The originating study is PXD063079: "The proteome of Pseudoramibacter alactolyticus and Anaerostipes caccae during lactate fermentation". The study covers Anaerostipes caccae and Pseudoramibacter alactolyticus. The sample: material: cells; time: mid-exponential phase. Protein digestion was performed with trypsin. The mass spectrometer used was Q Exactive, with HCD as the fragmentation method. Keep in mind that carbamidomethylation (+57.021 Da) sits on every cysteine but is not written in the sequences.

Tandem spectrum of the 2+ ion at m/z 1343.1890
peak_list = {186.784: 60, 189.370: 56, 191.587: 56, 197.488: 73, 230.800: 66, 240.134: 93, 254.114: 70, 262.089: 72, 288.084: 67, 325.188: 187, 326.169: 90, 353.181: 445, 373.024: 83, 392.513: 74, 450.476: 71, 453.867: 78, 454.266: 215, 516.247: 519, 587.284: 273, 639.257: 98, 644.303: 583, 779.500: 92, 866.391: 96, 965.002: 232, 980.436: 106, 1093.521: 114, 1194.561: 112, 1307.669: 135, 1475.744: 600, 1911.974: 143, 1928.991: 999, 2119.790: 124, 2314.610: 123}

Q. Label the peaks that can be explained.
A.
y6 639.26
y8 +NL 866.39
y9 +N 980.44
y10 +L 1093.52
y11 +T 1194.56
y12 +L 1307.67
y14 +PA 1475.74
y18 1928.99
y18++ 965.00
b3 +[Gln->pyro-Glu]-QAA 254.11
b4 +V 353.18
b5 +Y 516.25
b6 +A 587.28
b7 +G 644.30
y18-NH3 1911.97
a4 325.19
int(PVE) 326.17
int(PVEK) 454.27

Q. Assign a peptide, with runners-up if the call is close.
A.
- [Gln->pyro-Glu]-QAAVYAGIPVEKPALTLNNLCGSGMK | 0.99